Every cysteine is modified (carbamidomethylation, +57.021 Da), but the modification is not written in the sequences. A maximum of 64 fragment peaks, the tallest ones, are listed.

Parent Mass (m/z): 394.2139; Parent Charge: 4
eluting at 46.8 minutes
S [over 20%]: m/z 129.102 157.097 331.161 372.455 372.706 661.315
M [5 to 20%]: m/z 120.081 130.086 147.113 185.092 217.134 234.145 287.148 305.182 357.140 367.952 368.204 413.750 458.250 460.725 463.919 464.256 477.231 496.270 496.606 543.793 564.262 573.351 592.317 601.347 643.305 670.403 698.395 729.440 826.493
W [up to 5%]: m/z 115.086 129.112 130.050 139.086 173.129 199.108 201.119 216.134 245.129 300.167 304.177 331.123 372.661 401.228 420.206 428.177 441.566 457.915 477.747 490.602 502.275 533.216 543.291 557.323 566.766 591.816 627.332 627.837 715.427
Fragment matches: 147.113 (y1 +K) | 234.145 (y2 +S) | 305.182 (y3 +A) | 420.206 (y4 +D) | 477.231 (y5 +G) | 564.262 (y6 +S) | 661.315 (y7 +P) | 331.161 (y7 2+) | 543.793 (y11 2+) | 463.919 (y13 3+ +FR) | 496.270 (y14 3+ +P) | 372.455 (y14 4+) | 185.092 (b2 +SP) | 129.102 (y1-H2O) | 130.086 (y1-NH3) | 216.134 (y2-H2O) | 643.305 (y7-H2O) | 157.097 (a2) | 331.123 (internal SGDA) | 357.140 (internal PSGD) | 401.228 (internal PFR) | 428.177 (internal PSGDA) | 502.275 (internal FRPT) | 698.395 (internal PFRPTV) | 120.081 (imm F) | 129.112 (imm R) | 372.706 (y14 4+ isotope) | 464.256 (y13 3+ isotope)
Proposed peptide: SPFRPTVKPSGDASK (firm)
Chemical formula: C69H112N20O22
Monoisotopic mass: 1572.8260 Da
Error: +0.3 ppm
Bond coverage: 10 of 14
From protein: Calponin-homology (CH) domain-containing protein (NEMVEDRAFT_v1g239614, A7RNL3)
Protein positions: 1854-1868

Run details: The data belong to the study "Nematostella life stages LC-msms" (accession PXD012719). The biological material was derived from Nematostella vectensis. Digested with trypsin. The mass spectrometer used was Q Exactive, with HCD as the fragmentation method.